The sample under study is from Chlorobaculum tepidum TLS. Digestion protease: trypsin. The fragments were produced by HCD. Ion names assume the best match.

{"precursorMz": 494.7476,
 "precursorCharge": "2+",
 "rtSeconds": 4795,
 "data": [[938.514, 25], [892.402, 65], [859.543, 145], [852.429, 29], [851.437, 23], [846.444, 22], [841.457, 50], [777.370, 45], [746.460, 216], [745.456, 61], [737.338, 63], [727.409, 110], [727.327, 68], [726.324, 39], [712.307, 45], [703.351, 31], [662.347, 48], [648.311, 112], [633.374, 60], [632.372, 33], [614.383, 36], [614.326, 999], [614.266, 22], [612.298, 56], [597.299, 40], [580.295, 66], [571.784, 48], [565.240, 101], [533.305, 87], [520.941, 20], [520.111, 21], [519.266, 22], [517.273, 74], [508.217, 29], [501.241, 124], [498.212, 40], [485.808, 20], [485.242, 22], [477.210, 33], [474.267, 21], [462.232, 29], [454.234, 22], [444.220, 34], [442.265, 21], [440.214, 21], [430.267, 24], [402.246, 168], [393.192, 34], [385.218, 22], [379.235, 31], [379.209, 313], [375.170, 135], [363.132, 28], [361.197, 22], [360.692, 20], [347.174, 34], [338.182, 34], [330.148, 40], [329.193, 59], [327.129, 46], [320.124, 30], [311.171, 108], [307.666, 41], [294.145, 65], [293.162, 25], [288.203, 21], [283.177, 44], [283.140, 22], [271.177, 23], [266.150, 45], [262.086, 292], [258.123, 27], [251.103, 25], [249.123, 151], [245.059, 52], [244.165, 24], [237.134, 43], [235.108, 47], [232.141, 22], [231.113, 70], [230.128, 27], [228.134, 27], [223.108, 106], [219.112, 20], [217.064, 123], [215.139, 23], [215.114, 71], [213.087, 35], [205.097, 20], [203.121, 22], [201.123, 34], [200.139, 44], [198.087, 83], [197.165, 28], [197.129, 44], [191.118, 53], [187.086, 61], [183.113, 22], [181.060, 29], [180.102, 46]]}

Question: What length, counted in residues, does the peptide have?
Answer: A total of 8 residues.

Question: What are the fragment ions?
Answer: y2 = 288.203; y3 = 402.246; y4 = 517.273; y5 = 614.326; y5^2+ = 307.666; y6 = 727.409; y7 = 841.457; b2 = 262.086; b3 = 375.170; y2-NH3 = 271.177; y3-NH3 = 385.218; y5-NH3 = 597.299; b2-CH4SO = 198.087; b2-NH3 = 245.059; b3-CH4SO = 311.171; a3 = 347.174; internal-PDN = 327.129; internal-NIPD = 440.214

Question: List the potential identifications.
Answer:
  M(+15.99)NIPDNLR (confident)

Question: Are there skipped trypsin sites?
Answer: No, none.

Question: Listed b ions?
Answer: b2 and b3.